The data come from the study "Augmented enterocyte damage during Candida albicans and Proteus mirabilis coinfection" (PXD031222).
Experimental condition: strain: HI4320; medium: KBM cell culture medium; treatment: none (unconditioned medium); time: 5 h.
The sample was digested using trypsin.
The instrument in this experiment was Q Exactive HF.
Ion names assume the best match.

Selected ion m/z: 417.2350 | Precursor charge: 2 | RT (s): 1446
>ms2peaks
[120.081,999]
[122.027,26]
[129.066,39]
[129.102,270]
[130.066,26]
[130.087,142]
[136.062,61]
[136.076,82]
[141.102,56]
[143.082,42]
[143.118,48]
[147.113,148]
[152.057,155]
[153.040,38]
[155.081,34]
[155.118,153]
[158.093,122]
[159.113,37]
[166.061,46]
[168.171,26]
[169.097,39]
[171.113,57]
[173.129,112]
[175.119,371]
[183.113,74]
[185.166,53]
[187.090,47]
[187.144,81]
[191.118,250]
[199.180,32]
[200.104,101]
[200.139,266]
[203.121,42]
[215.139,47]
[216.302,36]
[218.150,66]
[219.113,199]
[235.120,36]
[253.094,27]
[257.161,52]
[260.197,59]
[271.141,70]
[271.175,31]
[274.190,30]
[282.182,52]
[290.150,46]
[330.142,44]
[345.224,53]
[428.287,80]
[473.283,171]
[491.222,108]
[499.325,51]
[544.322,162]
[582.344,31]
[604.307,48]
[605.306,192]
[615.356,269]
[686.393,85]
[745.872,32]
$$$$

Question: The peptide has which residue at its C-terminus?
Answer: R, arginine.

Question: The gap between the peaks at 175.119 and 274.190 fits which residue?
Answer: Spacing 99.071 -> valine (V), residue mass 99.068.

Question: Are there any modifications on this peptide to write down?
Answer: No, none to report.

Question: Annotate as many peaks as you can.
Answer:
175.119 → y1 +R
274.190 → y2 +V
345.224 → y3 +A
473.283 → y5 +GA
544.322 → y6 +A
615.356 → y7 +A
686.393 → y8 +A
219.113 → b2 +FA
290.150 → b3 +A
158.093 → y1-NH3
257.161 → y2-NH3
191.118 → a2
129.066 → internal AG
143.082 → internal AA
143.118 → internal AV-CO
171.113 → internal AV
200.104 → internal AAG
271.141 → internal AAAG
120.081 → imm(F)

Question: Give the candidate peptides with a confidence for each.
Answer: FAAAGAAVR (prob. 0.99)

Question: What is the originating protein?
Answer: Quinone-dependent D-lactate dehydrogenase (dld, B4ETB6, Proteus mirabilis), residues 435 to 443.

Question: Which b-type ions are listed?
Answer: b2 and b3.

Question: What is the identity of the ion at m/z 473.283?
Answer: The annotation at m/z 473.283 is y5, which stands for the last 5 residues (GAAVR), charge 1+.

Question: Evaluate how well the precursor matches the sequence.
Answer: With a calculated m/z of 417.2350, the error comes to -0.1 ppm.